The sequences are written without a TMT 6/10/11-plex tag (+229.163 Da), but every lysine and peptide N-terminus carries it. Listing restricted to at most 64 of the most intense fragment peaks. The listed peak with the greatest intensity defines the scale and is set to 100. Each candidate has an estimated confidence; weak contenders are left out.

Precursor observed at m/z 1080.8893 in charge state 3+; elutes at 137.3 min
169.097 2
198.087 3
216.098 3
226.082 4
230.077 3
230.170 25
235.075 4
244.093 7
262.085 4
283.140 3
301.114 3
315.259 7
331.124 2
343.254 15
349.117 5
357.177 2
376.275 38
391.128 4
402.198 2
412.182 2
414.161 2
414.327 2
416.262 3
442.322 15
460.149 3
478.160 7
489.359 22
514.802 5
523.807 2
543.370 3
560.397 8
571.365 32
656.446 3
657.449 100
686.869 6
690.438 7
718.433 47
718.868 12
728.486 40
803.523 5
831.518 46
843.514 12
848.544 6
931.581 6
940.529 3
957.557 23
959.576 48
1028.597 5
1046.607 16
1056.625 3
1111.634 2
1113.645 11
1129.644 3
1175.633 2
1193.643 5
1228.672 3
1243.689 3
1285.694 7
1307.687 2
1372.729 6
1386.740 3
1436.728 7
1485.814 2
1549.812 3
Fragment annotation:
- internal-AP, 169.097
- internal-QS-H2O, 198.087
- internal-QS, 216.098
- internal-NE-H2O, 226.082
- internal-ND, 230.077
- intact tag, 230.170
- internal-SM(+15.99), 235.075
- internal-NE, 244.093
- internal-M(+15.99)N, 262.085
- internal-NDA, 301.114
- a1, 315.259
- internal-TGDG, 331.124
- b1, 343.254
- internal-SM(+15.99)N, 349.117
- internal-NEI, 357.177
- y1, 376.275
- internal-M(+15.99)NE, 391.128
- a2, 414.327
- b2, 442.322
- internal-SM(+15.99)NE, 478.160
- y2, 489.359
- a3, 543.370
- y3, 560.397
- b3, 571.365
- y4, 657.449
- a4, 690.438
- b4, 718.433
- y5, 728.486
- a5, 803.523
- b5, 831.518
- y6, 843.514
- a6, 931.581
- y7-NH3, 940.529
- y7, 957.557
- b6, 959.576
- b7-H2O, 1028.597
- b7, 1046.607
- y8, 1056.625
- y9, 1113.645
- b8-CH4SO, 1129.644
- b8-H2O, 1175.633
- b8, 1193.643
- y10, 1228.672
- b9-CH4SO, 1243.689
- y11, 1285.694
- b9, 1307.687
- b10-CH4SO, 1372.729
- y12, 1386.740
- b10, 1436.728
- b11-CH4SO, 1485.814
- b11, 1549.812
Leading candidate: IVEFLQSM(+15.99)NEISAM(+15.99)TGDGVNDAPALK
Confidence: near certain, 99%
Could also be: -
Chemical formula: C134[13C]8H232N32[15N]2O47S2; Calculated monoisotopic mass: 3239.6460 Da; Precursor error: +0.0 ppm; Explained intensity: 93%; Cleavages seen: 23 of 25; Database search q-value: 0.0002; Observed mass: 3239.646 Da

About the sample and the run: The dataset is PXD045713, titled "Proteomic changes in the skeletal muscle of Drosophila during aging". The sample derives from Drosophila melanogaster. The sample: run type: fraction series; strain: w1118; material: thorax (skeletal muscle), male; mixed conditions: age 1 week and 8 weeks; fraction: 13. The peptides result from digestion with trypsin. Recorded with HCD fragmentation (instrument: Orbitrap Fusion).